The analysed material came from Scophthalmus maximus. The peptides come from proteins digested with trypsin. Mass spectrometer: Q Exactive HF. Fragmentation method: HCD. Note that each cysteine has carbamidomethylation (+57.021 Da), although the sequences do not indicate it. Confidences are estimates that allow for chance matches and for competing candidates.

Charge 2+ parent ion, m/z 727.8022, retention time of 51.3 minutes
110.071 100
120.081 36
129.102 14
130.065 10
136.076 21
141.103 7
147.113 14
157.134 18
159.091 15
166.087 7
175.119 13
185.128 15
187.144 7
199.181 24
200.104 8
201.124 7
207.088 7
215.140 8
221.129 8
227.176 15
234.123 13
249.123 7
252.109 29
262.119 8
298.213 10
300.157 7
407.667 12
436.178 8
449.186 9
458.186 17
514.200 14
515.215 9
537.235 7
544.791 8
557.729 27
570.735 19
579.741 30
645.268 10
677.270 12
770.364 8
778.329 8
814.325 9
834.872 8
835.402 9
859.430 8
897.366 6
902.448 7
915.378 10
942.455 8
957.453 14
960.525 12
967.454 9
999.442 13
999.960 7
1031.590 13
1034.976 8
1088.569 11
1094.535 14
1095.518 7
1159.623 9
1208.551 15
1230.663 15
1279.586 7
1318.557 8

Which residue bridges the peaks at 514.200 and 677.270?
The spacing comes out at 163.070. That corresponds to tyrosine (Y), residue mass 163.063.

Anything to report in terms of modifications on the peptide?
None to report.

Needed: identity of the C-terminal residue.
Phenylalanine, F.

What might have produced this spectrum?
#1 HNFDYHTWGMF: 0.99

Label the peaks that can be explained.
110.071 (Imm-H); 120.081 (Imm-F); 136.076 (Imm-Y); 159.091 (Imm-W); 166.087 (y1); 234.123 (internal NF-CO); 252.109 (b2); 262.119 (internal NF); 407.667 (b6++); 449.186 (b7-H2O++); 458.186 (b7++); 514.200 (b4); 570.735 (b9-H2O++); 579.741 (b9++); 645.268 (b10++); 677.270 (b5); 778.329 (y6); 814.325 (b6); 897.366 (b7-H2O); 915.378 (b7)

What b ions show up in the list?
b2, b4, b5, b6, b7, b9 and b10.

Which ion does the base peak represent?
The peak at m/z 110.071 is the ion Imm-H, which here means the immonium ion of histidine.